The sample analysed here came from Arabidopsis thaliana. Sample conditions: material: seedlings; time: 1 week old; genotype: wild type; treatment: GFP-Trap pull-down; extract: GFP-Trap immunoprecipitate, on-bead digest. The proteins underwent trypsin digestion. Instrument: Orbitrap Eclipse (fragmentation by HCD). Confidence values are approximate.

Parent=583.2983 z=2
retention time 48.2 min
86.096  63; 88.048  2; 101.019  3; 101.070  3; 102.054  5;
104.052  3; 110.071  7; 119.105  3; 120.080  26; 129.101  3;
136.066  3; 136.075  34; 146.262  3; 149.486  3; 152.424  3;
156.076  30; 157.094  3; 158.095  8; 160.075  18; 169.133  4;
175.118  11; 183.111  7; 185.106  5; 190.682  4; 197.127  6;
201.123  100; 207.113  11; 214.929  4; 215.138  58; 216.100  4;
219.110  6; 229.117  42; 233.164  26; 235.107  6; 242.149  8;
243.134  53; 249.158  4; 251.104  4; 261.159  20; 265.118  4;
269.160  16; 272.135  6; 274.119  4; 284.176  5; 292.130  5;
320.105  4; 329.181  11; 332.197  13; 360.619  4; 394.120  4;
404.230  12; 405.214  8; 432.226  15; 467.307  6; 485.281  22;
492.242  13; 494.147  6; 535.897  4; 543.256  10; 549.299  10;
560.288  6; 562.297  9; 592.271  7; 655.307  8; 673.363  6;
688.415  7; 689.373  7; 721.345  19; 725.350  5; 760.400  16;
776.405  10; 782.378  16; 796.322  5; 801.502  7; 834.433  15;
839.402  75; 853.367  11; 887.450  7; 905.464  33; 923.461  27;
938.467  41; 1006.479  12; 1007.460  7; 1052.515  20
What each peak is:
156.08	y1 +H
269.16	y2 +I
432.23	y3 +Y
560.29	y4 +Q
673.36	y5 +L
760.40	y6 +S
923.46	y7 +Y
1052.52	y8 +E
243.13	b2 +IE
543.26	y4-NH3
272.14	y4-NH3^2+
905.46	y7-H2O
215.14	a2
329.18	int. SLQ
405.21	int. LQY
492.24	int. YSLQ
86.10	Imm-L/I
101.07	Imm-Q
102.05	Imm-E
110.07	Imm-H
136.08	Imm-Y
Plausible peptides:
1) IEYSLQYIH: 99%
Theoretical neutral mass: 1164.5815 Da
Precursor error: +0.4 ppm
Intensity explained: 38%
Neutral mass: 1164.582 Da